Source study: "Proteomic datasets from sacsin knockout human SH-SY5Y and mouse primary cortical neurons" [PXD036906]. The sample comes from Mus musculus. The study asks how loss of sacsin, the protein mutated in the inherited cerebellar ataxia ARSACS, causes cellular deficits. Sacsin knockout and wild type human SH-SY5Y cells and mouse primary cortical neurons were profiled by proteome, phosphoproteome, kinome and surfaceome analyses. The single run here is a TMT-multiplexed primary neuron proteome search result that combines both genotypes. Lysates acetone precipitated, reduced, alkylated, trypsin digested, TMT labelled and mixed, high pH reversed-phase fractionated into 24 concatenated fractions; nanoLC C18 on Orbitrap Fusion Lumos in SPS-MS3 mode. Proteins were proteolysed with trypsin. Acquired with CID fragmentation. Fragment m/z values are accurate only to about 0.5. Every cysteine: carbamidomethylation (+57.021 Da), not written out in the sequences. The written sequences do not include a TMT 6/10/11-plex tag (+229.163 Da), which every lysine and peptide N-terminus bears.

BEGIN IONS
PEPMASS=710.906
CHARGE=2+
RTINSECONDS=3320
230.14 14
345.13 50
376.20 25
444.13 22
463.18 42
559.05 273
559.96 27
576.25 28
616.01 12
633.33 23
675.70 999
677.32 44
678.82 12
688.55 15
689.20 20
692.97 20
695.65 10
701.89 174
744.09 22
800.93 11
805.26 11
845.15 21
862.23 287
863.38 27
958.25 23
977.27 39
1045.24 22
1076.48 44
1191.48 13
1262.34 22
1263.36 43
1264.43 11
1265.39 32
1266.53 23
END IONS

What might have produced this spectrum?
DVDGQTLSK
Chance of being right: 99%

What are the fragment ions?
- y6, 862.23
- b3, 559.05
- p-H2O++, 701.89
- b1, 345.13
- y8, 1076.48
- y4, 677.32
- y2, 463.18
- y7, 977.27
- y3, 576.25
- b3 isotope, 559.96
- y6 isotope, 863.38
- y1, 376.20
- b7, 958.25
- b5, 744.09
- b8, 1045.24
- b2, 444.13
- b6, 845.15

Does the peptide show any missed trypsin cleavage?
Zero.